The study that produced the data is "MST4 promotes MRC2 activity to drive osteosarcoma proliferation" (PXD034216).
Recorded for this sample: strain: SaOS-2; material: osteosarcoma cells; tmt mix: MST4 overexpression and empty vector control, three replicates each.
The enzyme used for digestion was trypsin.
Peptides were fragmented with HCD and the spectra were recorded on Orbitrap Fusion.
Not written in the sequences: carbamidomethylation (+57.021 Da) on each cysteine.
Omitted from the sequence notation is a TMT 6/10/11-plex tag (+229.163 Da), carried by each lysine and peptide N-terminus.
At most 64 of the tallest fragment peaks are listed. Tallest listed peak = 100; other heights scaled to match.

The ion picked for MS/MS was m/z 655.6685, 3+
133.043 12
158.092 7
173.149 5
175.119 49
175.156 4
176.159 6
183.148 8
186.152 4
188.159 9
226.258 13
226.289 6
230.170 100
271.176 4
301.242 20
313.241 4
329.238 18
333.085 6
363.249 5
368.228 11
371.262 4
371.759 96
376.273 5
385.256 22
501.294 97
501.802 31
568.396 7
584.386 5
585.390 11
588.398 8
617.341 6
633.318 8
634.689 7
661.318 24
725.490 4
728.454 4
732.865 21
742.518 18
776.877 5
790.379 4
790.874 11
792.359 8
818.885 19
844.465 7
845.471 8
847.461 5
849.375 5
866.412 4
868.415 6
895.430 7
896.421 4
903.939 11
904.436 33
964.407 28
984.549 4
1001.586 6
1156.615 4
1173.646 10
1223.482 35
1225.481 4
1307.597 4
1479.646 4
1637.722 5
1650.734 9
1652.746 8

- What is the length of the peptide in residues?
  14 residues.

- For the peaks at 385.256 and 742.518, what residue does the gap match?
  Subtraction gives 357.262, which matches the residue mass of lysine (K) with a TMT 6/10/11-plex tag (357.258).

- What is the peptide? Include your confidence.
  VGDCMGDSGDKPLR
Probability correct: 0.99

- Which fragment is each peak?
  y1 +R (175.119), y3 +PL (385.256), y4 +K (742.518), y4++ (371.759), y7 +SGD (1001.586), y9 +GD (1173.646), y11++ +CM (732.865), y12++ +D (790.379), y13++ +G (818.885), b1 +V (329.238), b3 +GD (501.294), b4 +C (661.318), b5 +M (792.359), b6 +G (849.375), b7 +D (964.407), b10 +SGD (1223.482), b11++ +K (790.874), y1-NH3 (158.092), y2-NH3 (271.176), y3-NH3 (368.228), y4-NH3 (725.490), y4-NH3++ (363.249), y7-NH3 (984.549), y9-NH3 (1156.615), a1 (301.242), a4 (633.318), internal GDC (333.085), internal SGDK (617.341), Imm-C(cam) (133.043), tag ion (230.170)

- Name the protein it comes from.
  Sodium-dependent phosphate transporter 1 (SLC20A1, Q8WUM9), residues 400 to 413.

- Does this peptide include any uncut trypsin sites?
  There are none.

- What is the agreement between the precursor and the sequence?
  Calc. m/z 655.6693, error -1.2 ppm.